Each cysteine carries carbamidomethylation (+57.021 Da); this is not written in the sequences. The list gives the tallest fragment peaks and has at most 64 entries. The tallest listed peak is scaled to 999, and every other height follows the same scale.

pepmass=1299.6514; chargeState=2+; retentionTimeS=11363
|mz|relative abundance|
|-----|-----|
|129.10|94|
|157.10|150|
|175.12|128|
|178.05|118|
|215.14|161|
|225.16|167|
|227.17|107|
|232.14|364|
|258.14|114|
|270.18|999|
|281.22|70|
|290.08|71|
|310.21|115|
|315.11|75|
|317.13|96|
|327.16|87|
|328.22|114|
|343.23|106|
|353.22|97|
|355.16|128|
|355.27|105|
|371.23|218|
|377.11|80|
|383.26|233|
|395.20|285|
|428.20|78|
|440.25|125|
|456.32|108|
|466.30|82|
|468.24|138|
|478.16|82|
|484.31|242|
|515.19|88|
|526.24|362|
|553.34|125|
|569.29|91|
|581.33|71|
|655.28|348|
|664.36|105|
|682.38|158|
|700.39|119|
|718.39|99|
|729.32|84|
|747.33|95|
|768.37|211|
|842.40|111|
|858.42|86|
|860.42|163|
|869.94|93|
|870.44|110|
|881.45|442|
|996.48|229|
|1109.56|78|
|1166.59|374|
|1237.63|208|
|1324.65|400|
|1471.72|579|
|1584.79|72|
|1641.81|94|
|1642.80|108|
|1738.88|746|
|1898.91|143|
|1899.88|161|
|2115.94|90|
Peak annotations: 270.18 [b3] | 1738.88 [y16] | 1471.72 [y13] | 881.45 [y7] | 1324.65 [y12] | 1166.59 [y10] | 232.14 [y2] | 526.24 [y4] | 655.28 [y5] | 395.20 [y3] | 484.31 [b5] | 383.26 [b4] | 996.48 [y8] | 768.37 [y6] | 1237.63 [y11] | 860.42 [b8] | 215.14 [LT internal] | 682.38 [b7-H2O] | 157.10 [b2] | 1898.91 [y17] | 175.12 [y1] | 553.34 [b6-H2O] | 700.39 [b7] | 310.21 [ILT-H2O internal] | 328.22 [ILT internal] | 842.40 [b8-H2O] | 870.44 [y16++ 13C] | 1642.80 [y15 13C] | 456.32 [a5] | 227.17 [IL internal] | 355.27 [a4] | 1641.81 [y15] | 129.10 [a2] | 869.94 [y16++] | 478.16 [TSEC internal] | 466.30 [b5-H2O] | 377.11 [SEC internal] | 1109.56 [y9] | 428.20 [CPGI internal] | 315.11 [CPG internal] | 1584.79 [y14] | 290.08 [EC internal]
Interpretation: GVILTSECPGIFSAGLDLLEMYGR [confident, 99%]
PTMs: only the fixed ones
Calculated mass: 2597.2869 Da
Precursor mass error: +0.5 ppm
Share of listed intensity explained: 79%
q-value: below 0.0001
Protein match: Enoyl-CoA delta isomerase 1, mitochondrial (Eci1, P42125)
Taxon: Mus musculus
Measured neutral mass: 2597.288 Da
Order not shown by the fragments: G1-V2, S6-E7

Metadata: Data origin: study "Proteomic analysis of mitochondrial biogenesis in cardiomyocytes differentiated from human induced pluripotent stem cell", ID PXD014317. The study's record names Homo sapiens and Mus musculus. Sample conditions: material: heart; time: adult (90 days); extract: mitochondria-enriched protein extract. For digestion, trypsin was used. Instrument of acquisition: Q Exactive.